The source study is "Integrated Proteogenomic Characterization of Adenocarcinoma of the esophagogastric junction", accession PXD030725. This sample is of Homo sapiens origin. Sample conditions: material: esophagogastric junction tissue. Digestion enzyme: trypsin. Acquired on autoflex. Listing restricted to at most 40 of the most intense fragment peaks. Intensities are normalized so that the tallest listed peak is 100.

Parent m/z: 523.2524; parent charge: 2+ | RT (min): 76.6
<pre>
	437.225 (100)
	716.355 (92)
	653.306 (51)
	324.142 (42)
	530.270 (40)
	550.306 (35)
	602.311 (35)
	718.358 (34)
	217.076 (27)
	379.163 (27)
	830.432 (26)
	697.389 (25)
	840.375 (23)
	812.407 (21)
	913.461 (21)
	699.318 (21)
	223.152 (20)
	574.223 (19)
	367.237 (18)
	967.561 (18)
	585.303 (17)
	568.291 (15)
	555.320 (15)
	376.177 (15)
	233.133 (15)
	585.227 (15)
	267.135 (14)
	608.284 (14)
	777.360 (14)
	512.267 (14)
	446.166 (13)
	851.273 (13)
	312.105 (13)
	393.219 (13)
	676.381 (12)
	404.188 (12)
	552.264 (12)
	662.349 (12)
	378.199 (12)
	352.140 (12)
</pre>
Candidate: DTLWHLFN
ID confidence: 0.95
Alternatives: none close
Mods: none; Matched intensity: 28%; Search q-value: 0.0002; Source protein: Mitochondrial antiviral-signaling protein (MAVS, Q7Z434); Protein positions: 53-60; Species: Homo sapiens; Observed mass: 1044.490 Da; Cleavage: one end was not made by the enzyme; Stretches of unproven order: D1-L3, L6-F7
Labelled peaks:
<pre>
	437.225 (100) <n/a>
	716.355 (92) <y5>
	653.306 (51) <b5>
	324.142 (42) <n/a>
	530.270 (40) <y4>
	550.306 (35) <n/a>
	602.311 (35) <n/a>
	718.358 (34) <n/a>
	217.076 (27) <n/a>
	379.163 (27) <n/a>
	830.432 (26) <n/a>
	697.389 (25) <n/a>
	840.375 (23) <n/a>
	812.407 (21) <y6-NH3>
	913.461 (21) <b7>
	699.318 (21) <y5-NH3>
	223.152 (20) <n/a>
	574.223 (19) <n/a>
	367.237 (18) <n/a>
	967.561 (18) <n/a>
	585.303 (17) <n/a>
	568.291 (15) <n/a>
	555.320 (15) <n/a>
	376.177 (15) <n/a>
	233.133 (15) <n/a>
	585.227 (15) <n/a>
	267.135 (14) <n/a>
	608.284 (14) <n/a>
	777.360 (14) <n/a>
	512.267 (14) <y4-H2O>
	446.166 (13) <n/a>
	851.273 (13) <n/a>
	312.105 (13) <n/a>
	393.219 (13) <y3>
	676.381 (12) <n/a>
	404.188 (12) <n/a>
	552.264 (12) <n/a>
	662.349 (12) <n/a>
	378.199 (12) <n/a>
	352.140 (12) <n/a>
</pre>